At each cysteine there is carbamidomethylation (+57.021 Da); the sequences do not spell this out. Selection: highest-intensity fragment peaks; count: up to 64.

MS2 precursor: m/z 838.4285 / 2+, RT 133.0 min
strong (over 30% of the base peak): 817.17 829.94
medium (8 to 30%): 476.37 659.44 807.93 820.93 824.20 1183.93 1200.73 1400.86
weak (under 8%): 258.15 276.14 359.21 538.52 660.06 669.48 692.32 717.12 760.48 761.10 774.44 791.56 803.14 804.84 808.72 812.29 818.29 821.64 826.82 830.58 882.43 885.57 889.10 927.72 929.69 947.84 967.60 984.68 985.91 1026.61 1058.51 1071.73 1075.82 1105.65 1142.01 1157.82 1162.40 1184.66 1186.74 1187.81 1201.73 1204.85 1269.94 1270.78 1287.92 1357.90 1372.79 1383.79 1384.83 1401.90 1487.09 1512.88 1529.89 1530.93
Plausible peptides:
1. [Carbamyl]-LSDIEQRVSESIEK: probable, 90%
Modifications: carbamylation on the N-terminus
Calculated mass: 1674.8424 Da
Intensity explained: 34%
Backbone bonds with an ion: 11 of 13
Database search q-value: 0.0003
Taxon: Bacillus subtilis
Measured neutral mass: 1674.842 Da
Residues the ladder does not order: Q6-R7, S11-I12
Interpreted peaks:
m/z 359.21: b3
m/z 476.37: y4
m/z 538.52: y9++
m/z 659.44: y11++
m/z 717.12: y12++
m/z 760.48: y13++
m/z 774.44: y7-NH3
m/z 791.56: y7
m/z 885.57: b7
m/z 929.69: y8-H2O
m/z 967.60: b8-NH3
m/z 984.68: b8
m/z 1071.73: b9
m/z 1075.82: y9
m/z 1186.74: y10-H2O
m/z 1200.73: b10
m/z 1201.73: b10 M+1
m/z 1204.85: y10
m/z 1383.79: b12-NH3
m/z 1384.83: b12-NH3 M+1
m/z 1400.86: b12
m/z 1401.90: b12 M+1
m/z 1512.88: b13-NH3
m/z 1529.89: b13
m/z 1530.93: b13 M+1

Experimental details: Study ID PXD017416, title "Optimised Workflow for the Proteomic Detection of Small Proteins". Sample from Bacillus subtilis subsp. subtilis str. 168. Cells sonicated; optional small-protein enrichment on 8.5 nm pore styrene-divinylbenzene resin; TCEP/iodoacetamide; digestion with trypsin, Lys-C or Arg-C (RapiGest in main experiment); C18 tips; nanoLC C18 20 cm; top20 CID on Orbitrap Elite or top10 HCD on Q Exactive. Sample conditions: strain: 168 trp+; material: cells; extract: Lys-C digest; method: LTQ Orbitrap Elite, CID. Proteins were cut into peptides with trypsin. Fragmentation mode: CID. MS2 resolution: low (0.5 m/z tolerance).